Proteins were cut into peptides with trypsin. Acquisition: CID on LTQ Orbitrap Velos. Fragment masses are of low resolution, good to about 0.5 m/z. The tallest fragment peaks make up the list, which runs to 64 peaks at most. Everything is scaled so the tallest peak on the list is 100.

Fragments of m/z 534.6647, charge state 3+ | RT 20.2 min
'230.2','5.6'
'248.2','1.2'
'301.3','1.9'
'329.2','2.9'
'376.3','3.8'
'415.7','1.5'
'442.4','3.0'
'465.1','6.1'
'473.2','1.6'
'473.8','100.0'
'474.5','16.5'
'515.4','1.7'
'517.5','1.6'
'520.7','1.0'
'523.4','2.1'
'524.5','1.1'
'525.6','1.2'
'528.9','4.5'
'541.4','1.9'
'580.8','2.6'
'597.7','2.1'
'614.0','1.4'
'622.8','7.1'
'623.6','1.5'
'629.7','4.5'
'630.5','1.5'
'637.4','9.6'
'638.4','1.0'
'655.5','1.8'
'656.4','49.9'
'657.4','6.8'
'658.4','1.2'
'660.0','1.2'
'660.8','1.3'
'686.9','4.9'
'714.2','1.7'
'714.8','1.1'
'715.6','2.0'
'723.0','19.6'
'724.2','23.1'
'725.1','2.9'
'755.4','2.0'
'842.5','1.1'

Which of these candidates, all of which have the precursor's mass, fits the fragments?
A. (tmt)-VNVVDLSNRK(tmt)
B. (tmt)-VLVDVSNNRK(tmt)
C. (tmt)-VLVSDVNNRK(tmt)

B
In terms of matched b and y ions, the counts are 5 for A, 11 for B and 8 for C.

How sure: firm
Assignments: y6++ at 473.8; b4 at 656.4; y9++ at 637.4; b4 M+1 at 657.4; p-H2O+++ at 528.9; y1 at 376.3; b2 at 442.4; b1 at 329.2; y8++ at 580.8; b3-H2O at 523.4; b5 at 755.4